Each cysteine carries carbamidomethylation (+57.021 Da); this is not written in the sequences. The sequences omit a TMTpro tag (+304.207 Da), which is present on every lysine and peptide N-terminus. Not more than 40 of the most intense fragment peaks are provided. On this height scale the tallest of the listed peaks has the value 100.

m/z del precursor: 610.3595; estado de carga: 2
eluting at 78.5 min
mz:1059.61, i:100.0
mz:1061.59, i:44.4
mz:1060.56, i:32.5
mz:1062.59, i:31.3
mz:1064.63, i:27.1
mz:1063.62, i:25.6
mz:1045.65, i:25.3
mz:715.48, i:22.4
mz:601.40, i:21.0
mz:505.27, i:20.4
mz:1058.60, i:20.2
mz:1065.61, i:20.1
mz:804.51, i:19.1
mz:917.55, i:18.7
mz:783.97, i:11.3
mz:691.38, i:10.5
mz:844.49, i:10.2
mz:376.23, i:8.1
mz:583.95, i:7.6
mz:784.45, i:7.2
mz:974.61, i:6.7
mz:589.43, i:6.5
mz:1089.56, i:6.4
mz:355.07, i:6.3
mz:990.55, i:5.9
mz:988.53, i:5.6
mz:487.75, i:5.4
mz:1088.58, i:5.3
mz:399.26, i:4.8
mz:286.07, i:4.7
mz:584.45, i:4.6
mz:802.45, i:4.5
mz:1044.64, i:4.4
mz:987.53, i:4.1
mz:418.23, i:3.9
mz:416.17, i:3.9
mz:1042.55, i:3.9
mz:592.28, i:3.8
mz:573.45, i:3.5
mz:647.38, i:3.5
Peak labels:
mz,ion
286.07,y3-17
376.23,b1
399.26,y4-17
416.17,y4
505.27,b2
601.40,precursor-18^2
691.38,b3
715.48,y6
804.51,b4
844.49,y7
917.55,b5
974.61,b6
1045.65,b7
Candidate sequences:
- AEWILGAR (confidence 99%)
Mods: only the fixed ones | Molecular formula: C50[13C]7H91N13[15N]2O14 | Precursor error: -0.1 ppm | Matched intensity: 30% | Source protein: Ferredoxin reductase (KY5_1136c, A0A291Q3V5) | Location: 78-85 | Organism: Streptomyces formicae

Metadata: Sample organism: Streptomyces formicae. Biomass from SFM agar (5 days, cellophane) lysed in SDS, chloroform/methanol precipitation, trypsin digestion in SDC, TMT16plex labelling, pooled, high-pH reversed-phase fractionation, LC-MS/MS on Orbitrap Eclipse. Conditions of this sample: material: whole-cell biomass; medium: SFM agar; time: 5 days growth. Peptides were generated by digestion with trypsin. Spectra from Orbitrap Eclipse, fragmentation method CID. Expect fragment mass errors of up to 0.5 m/z.